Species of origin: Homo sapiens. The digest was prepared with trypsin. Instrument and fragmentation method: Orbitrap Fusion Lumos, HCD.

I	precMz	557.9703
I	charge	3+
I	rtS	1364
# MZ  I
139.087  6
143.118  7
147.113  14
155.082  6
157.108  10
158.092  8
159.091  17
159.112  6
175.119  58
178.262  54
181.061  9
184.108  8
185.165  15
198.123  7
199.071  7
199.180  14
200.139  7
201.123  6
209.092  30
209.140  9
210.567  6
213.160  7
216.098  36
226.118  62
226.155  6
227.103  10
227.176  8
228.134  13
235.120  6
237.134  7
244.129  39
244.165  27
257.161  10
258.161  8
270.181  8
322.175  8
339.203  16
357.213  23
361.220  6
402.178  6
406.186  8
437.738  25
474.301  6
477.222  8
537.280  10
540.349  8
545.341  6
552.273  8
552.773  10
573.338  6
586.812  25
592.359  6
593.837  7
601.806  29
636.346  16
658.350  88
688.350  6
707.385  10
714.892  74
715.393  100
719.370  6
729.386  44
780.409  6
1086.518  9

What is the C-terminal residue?
R = arginine.

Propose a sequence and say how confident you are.
1. DKIIVNDRQLAC(cam)AR 99%

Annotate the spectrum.
* 157.108 = y_1-H2O
* 158.092 = y_1-NH3
* 175.119 = y_1
* 185.165 = int. IV-CO
* 199.180 = int. II-CO
* 213.160 = int. IV
* 226.118 = b_2-H2O
* 227.103 = b_2-NH3
* 227.176 = int. II
* 244.129 = b_2
* 339.203 = b_3-H2O
* 357.213 = b_3
* 406.186 = y_3
* 437.738 = y_7^2+
* 477.222 = y_4
* 552.273 = y_9^2+
* 552.773 = y_9^2+ isotope
* 601.806 = y_10^2+
* 658.350 = y_11^2+
* 714.892 = y_12^2+
* 715.393 = y_12^2+ isotope
* 1086.518 = y_9-NH3